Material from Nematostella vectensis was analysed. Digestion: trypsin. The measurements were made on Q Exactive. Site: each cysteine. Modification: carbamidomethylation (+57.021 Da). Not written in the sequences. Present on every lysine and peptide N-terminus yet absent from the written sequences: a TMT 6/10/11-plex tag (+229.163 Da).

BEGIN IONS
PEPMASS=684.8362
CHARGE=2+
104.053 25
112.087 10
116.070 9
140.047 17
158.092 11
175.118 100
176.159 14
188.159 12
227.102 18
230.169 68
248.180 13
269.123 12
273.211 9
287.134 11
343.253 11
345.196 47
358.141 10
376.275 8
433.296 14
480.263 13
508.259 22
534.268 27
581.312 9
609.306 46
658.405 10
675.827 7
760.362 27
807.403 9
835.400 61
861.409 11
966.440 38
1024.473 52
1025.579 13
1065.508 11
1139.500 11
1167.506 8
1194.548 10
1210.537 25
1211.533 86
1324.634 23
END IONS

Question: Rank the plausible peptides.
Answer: DYTPEMVER (confidence 99%)

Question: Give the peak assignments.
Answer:
| m/z | ion |
|---|---|
| 175.118 | y1 |
| 534.268 | y4 |
| 760.362 | y6 |
| 861.409 | y7 |
| 1024.473 | y8 |
| 345.196 | b1 |
| 508.259 | b2 |
| 609.306 | b3 |
| 835.400 | b5 |
| 966.440 | b6 |
| 1065.508 | b7 |
| 1194.548 | b8 |
| 158.092 | y1-NH3 |
| 287.134 | y2-NH3 |
| 480.263 | a2 |
| 581.312 | a3 |
| 807.403 | a5 |
| 675.827 | prec-H2O++ |
| 227.102 | int PE |
| 358.141 | int PEM |
| 104.053 | imm M |
| 112.087 | imm R-NH3 |
| 230.169 | intact tag |

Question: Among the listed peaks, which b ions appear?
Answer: b1, b2, b3, b5, b6, b7 and b8.